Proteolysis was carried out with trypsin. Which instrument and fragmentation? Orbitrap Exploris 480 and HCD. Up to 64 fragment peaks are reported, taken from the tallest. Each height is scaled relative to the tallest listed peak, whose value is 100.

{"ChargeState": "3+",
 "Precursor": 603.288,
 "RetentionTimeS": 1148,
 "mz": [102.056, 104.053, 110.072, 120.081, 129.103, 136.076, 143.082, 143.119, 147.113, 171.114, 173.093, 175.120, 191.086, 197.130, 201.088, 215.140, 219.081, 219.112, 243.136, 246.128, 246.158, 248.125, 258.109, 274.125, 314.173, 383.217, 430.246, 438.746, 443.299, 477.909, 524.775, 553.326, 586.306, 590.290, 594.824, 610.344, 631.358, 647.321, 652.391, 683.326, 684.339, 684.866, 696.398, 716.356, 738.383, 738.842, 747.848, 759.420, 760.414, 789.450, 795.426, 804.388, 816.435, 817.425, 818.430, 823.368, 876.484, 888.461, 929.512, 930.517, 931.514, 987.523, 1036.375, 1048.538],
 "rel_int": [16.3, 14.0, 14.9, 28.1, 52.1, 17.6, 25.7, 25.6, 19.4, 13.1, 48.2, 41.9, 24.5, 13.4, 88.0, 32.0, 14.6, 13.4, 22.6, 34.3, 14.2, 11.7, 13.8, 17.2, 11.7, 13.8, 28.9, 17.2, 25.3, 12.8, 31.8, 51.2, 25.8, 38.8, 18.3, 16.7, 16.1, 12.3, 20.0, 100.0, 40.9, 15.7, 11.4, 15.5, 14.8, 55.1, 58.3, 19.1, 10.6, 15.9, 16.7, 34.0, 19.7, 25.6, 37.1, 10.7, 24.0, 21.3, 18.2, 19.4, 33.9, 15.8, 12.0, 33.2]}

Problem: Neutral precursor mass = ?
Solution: Computed: 1806.842 Da. Method: (m/z − 1.00728) × 3.

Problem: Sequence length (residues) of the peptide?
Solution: Number of residues: 17.

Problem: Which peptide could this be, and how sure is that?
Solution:
#1 AEIEGEMGDSHVGLHAR, 0.99

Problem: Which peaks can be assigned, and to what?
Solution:
* 175.120 = y1
* 246.158 = y2
* 383.217 = y3
* 553.326 = y5
* 652.391 = y6
* 789.450 = y7
* 876.484 = y8
* 438.746 = y8++
* 1048.538 = y10
* 524.775 = y10++
* 590.290 = y11++
* 683.326 = y13++
* 747.848 = y14++
* 804.388 = y15++
* 201.088 = b2
* 314.173 = b3
* 738.842 = y14-H2O++
* 173.093 = a2
* 143.119 = internal GL-CO
* 171.114 = internal GL
* 215.140 = internal EI-CO
* 243.136 = internal EI
* 102.056 = imm E
* 104.053 = imm M
* 110.072 = imm H
Further peaks fit a co-eluting peptide: FAVEQSLQAGR, charge 2, m/z 603.32; its peaks: b2 219.112, y6 631.358, y7 759.420, y8 888.461, y9 987.523